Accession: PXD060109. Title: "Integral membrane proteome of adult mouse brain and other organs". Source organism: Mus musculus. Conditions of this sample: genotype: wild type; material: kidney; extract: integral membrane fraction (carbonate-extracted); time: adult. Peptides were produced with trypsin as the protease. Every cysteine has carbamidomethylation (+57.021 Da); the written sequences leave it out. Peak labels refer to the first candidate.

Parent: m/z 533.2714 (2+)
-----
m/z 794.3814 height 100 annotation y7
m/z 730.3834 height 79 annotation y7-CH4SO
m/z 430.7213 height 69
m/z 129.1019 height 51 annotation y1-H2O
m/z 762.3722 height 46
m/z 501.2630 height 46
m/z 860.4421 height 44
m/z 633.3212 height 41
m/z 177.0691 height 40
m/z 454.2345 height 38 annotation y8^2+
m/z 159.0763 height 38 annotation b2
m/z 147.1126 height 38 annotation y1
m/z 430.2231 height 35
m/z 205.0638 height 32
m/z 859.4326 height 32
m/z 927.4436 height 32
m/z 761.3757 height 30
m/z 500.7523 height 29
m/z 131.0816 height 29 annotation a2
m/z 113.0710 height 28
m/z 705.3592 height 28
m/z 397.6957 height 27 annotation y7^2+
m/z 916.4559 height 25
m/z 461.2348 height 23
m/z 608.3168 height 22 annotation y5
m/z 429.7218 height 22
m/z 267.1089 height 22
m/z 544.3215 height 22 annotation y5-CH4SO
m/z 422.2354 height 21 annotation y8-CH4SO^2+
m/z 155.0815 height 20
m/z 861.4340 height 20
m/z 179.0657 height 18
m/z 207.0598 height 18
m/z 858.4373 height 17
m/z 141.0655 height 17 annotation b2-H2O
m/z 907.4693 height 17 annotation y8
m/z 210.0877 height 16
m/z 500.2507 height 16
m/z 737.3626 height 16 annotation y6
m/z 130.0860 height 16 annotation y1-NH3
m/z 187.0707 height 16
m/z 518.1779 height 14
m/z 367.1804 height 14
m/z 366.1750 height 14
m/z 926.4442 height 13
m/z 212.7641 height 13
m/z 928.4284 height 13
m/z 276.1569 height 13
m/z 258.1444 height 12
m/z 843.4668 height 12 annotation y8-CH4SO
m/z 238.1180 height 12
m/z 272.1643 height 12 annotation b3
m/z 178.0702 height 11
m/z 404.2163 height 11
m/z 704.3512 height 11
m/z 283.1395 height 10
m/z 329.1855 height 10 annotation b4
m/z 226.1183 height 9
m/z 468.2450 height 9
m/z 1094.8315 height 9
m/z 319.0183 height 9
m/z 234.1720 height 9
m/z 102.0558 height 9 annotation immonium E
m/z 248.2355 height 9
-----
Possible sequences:
#1 SAIGEGM(ox)TRK	0.99
Modified residues: oxidation on M7
Elemental formula: C42H76N14O16S
Calculated monoisotopic mass: 1064.5284 Da
Cleavages seen: 5 of 9
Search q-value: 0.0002
Precursor neutral mass: 1064.528 Da
Order not shown by the fragments: S1-A2, G6-R9
Probable co-eluting peptide: M(ox)GPGATAGGAEK, 2+, precursor 531.75. Ions: b2 205.0638, y2 276.1569, y4 404.2163, y5 461.2348, y7 633.3212, y9 761.3757, y10 858.4373